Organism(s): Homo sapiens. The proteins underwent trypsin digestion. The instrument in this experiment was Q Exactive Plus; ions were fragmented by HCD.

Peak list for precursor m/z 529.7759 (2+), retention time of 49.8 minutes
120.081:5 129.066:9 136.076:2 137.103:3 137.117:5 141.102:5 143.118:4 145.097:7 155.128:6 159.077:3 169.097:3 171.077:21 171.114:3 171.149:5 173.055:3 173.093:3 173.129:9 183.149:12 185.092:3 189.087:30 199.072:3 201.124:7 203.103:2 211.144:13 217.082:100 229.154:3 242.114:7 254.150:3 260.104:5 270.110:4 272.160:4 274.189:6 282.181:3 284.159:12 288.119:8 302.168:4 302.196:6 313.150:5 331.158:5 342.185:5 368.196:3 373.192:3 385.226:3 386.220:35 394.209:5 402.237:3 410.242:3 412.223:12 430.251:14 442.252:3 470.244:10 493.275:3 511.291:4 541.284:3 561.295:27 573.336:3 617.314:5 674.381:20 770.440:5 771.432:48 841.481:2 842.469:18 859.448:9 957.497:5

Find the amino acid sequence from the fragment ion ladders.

Precursor m/z = 529.7759, charge = 2+, neutral mass = 1057.537 Da.

Start at 19.018 (water plus a proton) and follow the y series from the C-terminus:
y1 155.128: +136.110 = K(+8.01)
y2 302.196: +147.068 = F
y3 430.251: +128.055 = Q
y4 561.295: +131.044 = M
y5 674.381: +113.086 = L/I
y6 771.432: +97.051 = P
y7 842.469: +71.037 = A
y8 957.497: +115.028 = D
MH+ minus the last y ion: 101.05 = T

With a proton (1.007) as the starting point, the b ladder from the N-terminus reads:
b2 217.082: +216.075 = a gap that could be C + L/I, or D + T, or E + S
b3 288.119: +71.037 = A

The matched sequence, TDAPLMQFK[Label:13C(6)15N(2)], has a theoretical mass of 1057.536 Da. The steps do not tell L from I, so the letters chosen there are not shown by the ladders.

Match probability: 0.99
Fragment assignments:
mz,ion
120.081,immonium F
137.117,y1-H2O
141.102,int. AP-CO
155.128,y1
169.097,int. AP
183.149,int. PL-CO
189.087,a2
199.072,b2-H2O
211.144,int. PL
217.082,b2
260.104,int. MQ
270.110,b3-H2O
282.181,int. APL
288.119,b3
302.196,y2
342.185,int. PLM
373.192,int. LMQ
386.220,y6(2+)
430.251,y3
470.244,y8-H2O(2+)
561.295,y4
617.314,int. PLMQF
674.381,y5
771.432,y6
842.469,y7
957.497,y8